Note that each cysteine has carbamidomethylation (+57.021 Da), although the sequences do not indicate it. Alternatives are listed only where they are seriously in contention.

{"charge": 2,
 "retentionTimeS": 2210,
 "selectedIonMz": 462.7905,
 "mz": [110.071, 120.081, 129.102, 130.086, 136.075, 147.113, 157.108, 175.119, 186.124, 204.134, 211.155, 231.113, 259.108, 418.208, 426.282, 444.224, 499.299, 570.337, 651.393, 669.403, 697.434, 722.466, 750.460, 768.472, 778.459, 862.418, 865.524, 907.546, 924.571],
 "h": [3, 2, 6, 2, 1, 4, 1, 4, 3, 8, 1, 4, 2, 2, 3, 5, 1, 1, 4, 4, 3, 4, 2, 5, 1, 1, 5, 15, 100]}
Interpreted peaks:
175.12 y1 +R
499.30 y4 +PQV
570.34 y5 +A
669.40 y6 +V
768.47 y7 +V
426.28 b4
651.39 b6 +PQ
750.46 b7 +V
157.11 y1-H2O
722.47 a7
924.57 p
Possible identities:
  RVVAPQVR (prob. 90%)
Molecular formula: C40H73N15O10 | Theoretical neutral mass: 923.5665 Da | Share of listed intensity explained: 66% | Neutral mass: 923.566 Da | Order taken from the database: P5-Q6

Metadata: Proteins were subjected to digestion with trypsin. The data come from Orbitrap Exploris 480.